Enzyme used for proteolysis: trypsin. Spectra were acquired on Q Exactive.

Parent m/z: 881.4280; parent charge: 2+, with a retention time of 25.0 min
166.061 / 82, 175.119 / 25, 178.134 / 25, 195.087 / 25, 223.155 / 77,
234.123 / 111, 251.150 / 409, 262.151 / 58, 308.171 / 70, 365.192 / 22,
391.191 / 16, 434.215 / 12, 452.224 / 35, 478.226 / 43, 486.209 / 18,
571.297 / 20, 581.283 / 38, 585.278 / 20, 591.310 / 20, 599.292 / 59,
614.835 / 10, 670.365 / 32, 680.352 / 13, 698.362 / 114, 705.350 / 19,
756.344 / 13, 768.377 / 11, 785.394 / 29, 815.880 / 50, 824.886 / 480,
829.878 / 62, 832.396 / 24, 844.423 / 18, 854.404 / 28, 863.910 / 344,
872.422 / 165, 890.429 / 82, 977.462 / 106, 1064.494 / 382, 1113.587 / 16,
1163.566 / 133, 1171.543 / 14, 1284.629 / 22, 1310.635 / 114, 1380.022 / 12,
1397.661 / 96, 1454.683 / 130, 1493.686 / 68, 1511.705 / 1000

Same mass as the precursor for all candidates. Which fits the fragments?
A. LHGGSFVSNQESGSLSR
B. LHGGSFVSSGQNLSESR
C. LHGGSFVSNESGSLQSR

B, i.e. LHGGSFVSSGQNLSESR.

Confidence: 99%
Peak labels:
m/z 175.119: y1
m/z 195.087: int(HG)
m/z 223.155: a2
m/z 251.150: b2
m/z 262.151: y2
m/z 308.171: b3
m/z 365.192: b4
m/z 391.191: y3
m/z 434.215: b5-H2O
m/z 452.224: b5
m/z 478.226: y4
m/z 571.297: a6
m/z 581.283: b6-H2O
m/z 591.310: y5
m/z 599.292: b6
m/z 670.365: a7
m/z 680.352: b7-H2O
m/z 698.362: b7
m/z 705.350: y6
m/z 785.394: b8
m/z 815.880: y16-H2O++
m/z 824.886: y16++
m/z 872.422: b9
m/z 890.429: y8
m/z 977.462: y9
m/z 1064.494: y10
m/z 1163.566: y11
m/z 1171.543: b12
m/z 1284.629: b13
m/z 1310.635: y12
m/z 1397.661: y13
m/z 1454.683: y14
m/z 1493.686: y15-H2O
m/z 1511.705: y15